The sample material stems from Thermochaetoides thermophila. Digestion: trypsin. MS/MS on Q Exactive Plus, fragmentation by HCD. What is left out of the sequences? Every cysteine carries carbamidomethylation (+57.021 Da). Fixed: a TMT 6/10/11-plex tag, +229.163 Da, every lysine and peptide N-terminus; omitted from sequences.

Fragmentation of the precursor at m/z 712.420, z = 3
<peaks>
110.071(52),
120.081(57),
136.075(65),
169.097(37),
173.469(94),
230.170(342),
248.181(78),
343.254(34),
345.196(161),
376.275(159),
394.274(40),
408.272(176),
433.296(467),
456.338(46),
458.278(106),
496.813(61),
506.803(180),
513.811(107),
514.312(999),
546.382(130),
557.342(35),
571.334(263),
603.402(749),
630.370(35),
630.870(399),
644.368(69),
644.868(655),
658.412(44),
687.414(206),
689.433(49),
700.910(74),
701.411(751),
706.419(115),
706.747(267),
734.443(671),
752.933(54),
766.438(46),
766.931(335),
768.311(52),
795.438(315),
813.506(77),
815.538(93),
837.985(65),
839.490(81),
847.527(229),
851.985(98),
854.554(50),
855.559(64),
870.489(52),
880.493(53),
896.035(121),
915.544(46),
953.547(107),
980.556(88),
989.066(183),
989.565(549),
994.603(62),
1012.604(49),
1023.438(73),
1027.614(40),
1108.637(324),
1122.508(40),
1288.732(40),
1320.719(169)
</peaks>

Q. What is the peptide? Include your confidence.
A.
- DIKPDNFLMGIGK 99%

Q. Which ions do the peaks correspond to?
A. b5 2+ = 514.312, b8 2+ = 701.411, y4 = 603.402, y5 = 734.443, b7 2+ = 644.868, y2 = 433.296, intact tag = 230.170, b9 2+ = 766.931, y8 = 1108.637, b10 2+ = 795.438, precursor-NH3 3+ = 706.747, b6 2+ = 571.334, y6 = 847.527, b3 2+ = 408.272, y10 = 1320.719, b1 = 345.196, y1 = 376.275, y3 = 546.382, y12 2+ = 896.035, precursor-H2O 3+ = 706.419, b2 = 458.278, b11 2+ = 851.985, b3 = 815.538, y11 2+ = 839.490, y7 = 994.603, Imm-F = 120.081, b12 2+ = 880.493, b5 = 1027.614, b7 = 1288.732

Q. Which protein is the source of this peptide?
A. non-specific serine/threonine protein kinase (CTHT_0007940, G0RZX2, Chaetomium thermophilum), residues 139 to 151.

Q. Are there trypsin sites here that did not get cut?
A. Zero missed sites.

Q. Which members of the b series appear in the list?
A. b1, b2, b3, b5, b6, b7, b8, b9, b10, b11 and b12.

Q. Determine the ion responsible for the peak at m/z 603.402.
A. At m/z 603.402 the ion is y4, which denotes the last 4 residues (GIGK), charge 1+.